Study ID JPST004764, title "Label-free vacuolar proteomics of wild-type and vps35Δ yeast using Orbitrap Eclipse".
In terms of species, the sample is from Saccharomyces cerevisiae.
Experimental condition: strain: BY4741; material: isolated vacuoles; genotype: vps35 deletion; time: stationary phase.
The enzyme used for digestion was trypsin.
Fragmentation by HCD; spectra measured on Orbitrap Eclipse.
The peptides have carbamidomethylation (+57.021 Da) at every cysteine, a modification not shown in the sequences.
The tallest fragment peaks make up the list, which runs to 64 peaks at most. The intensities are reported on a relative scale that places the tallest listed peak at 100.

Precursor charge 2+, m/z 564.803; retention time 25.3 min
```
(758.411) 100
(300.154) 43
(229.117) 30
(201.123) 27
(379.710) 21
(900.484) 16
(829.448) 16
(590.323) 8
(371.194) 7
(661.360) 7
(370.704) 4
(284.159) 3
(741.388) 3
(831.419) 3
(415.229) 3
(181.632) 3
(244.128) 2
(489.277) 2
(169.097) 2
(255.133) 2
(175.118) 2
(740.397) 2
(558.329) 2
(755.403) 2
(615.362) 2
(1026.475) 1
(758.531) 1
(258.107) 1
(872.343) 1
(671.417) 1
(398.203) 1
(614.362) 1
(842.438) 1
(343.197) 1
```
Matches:
#1 DLAAPATSINR - near certain
PTMs: none | Molecular formula: C47H81N15O17 | Monoisotopic mass: 1127.5935 Da | Bond coverage: 7 of 10 | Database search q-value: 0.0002 | Source protein: 1,3-beta-glucanosyltransferase GAS1 (GAS1, P22146) | Location: 117-127 | Taxon: Saccharomyces cerevisiae
Peak identities:
```
(758.411) 100 "y(7)"
(300.154) 43 "b(3)"
(229.117) 30 "b(2)"
(201.123) 27 "a(2)"
(379.710) 21 "y(7)^2"
(900.484) 16 "y(9)"
(829.448) 16 "y(8)"
(590.323) 8 "y(5)"
(371.194) 7 "b(4)"
(661.360) 7 "y(6)"
(370.704) 4 "y(7)-H2O^2"
(284.159) 3 "n/a"
(741.388) 3 "y(7)-NH3"
(831.419) 3 "n/a"
(415.229) 3 "y(8)^2"
(181.632) 3 "n/a"
(244.128) 2 "n/a"
(489.277) 2 "y(4)"
(169.097) 2 "int. AP"
(255.133) 2 "n/a"
(175.118) 2 "y(1)"
(740.397) 2 "y(7)-H2O"
(558.329) 2 "n/a"
(755.403) 2 "n/a"
(615.362) 2 "n/a"
(1026.475) 1 "n/a"
(758.531) 1 "n/a"
(258.107) 1 "n/a"
(872.343) 1 "n/a"
(671.417) 1 "n/a"
(398.203) 1 "n/a"
(614.362) 1 "n/a"
(842.438) 1 "n/a"
(343.197) 1 "a(4)"
```